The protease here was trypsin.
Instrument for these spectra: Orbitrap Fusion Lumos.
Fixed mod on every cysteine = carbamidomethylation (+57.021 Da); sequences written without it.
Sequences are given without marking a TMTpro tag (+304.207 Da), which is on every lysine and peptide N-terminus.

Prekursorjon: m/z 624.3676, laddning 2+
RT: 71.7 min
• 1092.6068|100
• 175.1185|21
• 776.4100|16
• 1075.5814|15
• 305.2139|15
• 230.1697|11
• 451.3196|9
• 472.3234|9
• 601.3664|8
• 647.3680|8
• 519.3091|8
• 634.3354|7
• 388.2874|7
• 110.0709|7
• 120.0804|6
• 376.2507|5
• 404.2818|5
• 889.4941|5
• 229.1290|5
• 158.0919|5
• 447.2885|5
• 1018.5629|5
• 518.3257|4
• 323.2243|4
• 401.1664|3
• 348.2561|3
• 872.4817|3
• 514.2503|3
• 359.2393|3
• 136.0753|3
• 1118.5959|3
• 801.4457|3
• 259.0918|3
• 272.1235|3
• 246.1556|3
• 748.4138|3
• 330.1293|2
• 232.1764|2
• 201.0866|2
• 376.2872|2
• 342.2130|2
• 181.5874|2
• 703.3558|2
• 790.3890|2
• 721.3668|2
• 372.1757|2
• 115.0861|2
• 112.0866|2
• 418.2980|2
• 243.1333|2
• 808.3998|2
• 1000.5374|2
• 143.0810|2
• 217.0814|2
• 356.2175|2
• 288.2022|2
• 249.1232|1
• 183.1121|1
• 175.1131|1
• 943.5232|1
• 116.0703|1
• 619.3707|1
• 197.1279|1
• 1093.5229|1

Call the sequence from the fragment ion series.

Precursor at m/z 624.3676 and 2+, hence neutral mass 1246.721 Da.

y ladder from the C-terminus, baseline water + proton = 19.018:
y1 175.1185: +156.1007 = R
y2 246.1556: +71.0371 = A
y3 359.2393: +113.0837 = L/I
y4 472.3234: +113.0841 = L/I
y5 601.3664: +129.0430 = E
y7 801.4457: +200.0793 = maybe A + E; order not shown
y8 872.4817: +71.0360 = A
Subtracting the last y ion from MH+: 375.25 = A with the terminal +304.21

Reading from the N-terminal end, the b series starts at a proton (1.007):
b1 376.2507: +375.2434 = A with the terminal +304.21
b2 447.2885: +71.0378 = A
b3 518.3257: +71.0372 = A
b4 647.3680: +129.0423 = E
b5 776.4100: +129.0420 = E
b6 889.4941: +113.0841 = L/I
Delta mass, final b ion to full peptide (MH+ minus water): 340.22 = a stretch that the mass alone does not identify

matched_peptide = AAAEELLAR; calculated_mass = 1246.721 Da. Note that the steps do not separate L from I.

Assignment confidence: 99%
Labelled peaks: 175.12 -> y1 | 246.16 -> y2 | 359.24 -> y3 | 472.32 -> y4 | 601.37 -> y5 | 801.45 -> y7 | 872.48 -> y8 | 376.25 -> b1 | 447.29 -> b2 | 518.33 -> b3 | 647.37 -> b4 | 776.41 -> b5 | 889.49 -> b6 | 158.09 -> y1-NH3 | 229.13 -> y2-NH3 | 342.21 -> y3-NH3 | 348.26 -> a1 | 619.37 -> a4 | 748.41 -> a5 | 272.12 -> int(AAE) | 330.13 -> int(AEE) | 356.22 -> int(ELL) | 372.18 -> int(EEL) | 401.17 -> int(AAEE) | 112.09 -> imm(R-NH3) | 305.21 -> whole tag